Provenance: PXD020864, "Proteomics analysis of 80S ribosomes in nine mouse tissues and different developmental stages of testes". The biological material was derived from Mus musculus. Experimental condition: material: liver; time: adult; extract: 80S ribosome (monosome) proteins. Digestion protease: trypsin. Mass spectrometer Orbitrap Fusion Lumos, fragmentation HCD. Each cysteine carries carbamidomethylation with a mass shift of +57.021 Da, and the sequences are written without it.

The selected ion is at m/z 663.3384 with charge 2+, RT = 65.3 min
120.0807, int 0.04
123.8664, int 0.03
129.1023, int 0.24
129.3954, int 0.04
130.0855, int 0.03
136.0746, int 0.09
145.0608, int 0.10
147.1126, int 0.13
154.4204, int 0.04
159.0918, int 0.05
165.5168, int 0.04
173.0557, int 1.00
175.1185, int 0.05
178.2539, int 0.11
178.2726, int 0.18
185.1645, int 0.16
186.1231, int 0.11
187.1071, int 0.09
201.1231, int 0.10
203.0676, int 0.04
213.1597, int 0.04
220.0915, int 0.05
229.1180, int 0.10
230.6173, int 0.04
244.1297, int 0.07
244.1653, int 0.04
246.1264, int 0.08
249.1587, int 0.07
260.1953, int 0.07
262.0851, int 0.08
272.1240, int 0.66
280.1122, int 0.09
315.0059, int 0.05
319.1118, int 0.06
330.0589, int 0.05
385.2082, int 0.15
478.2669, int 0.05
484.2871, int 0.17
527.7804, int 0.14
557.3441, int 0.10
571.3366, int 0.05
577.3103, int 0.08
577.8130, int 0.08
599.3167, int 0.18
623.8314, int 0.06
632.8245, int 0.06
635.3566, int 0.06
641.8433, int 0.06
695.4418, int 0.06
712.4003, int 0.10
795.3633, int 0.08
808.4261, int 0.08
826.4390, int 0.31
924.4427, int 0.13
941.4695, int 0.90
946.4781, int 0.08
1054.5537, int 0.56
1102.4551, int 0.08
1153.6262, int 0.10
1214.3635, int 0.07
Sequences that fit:
  (carb)-EVLDNLDSHLK - 90%
Modified residues: carbamylation on the N-terminus
Elemental formula: C56H92N16O21
Monoisotopic mass: 1324.6623 Da
Error: -0.0 ppm
Intensity explained: 71%
Protein: L-gulonolactone oxidase (Gulo, P58710)
Location: 201-211
Peak annotations:
- y1, 147.1126
- y2, 260.1953
- y4, 484.2871
- y5, 599.3167
- y6, 712.4003
- y7, 826.4390
- y8, 941.4695
- y9, 1054.5537
- y9(2+), 527.7804
- y10, 1153.6262
- y10(2+), 577.3103
- b1, 173.0557
- b2, 272.1240
- b3, 385.2082
- y1-H2O, 129.1023
- y1-NH3, 130.0855
- y7-H2O, 808.4261
- y8-NH3, 924.4427
- a1, 145.0608
- a2, 244.1297
- int(VL-CO), 185.1645
- int(LD-CO), 201.1231
- int(DS), 203.0676
- int(VL), 213.1597
- int(LD), 229.1180
- y10(2+)+i, 577.8130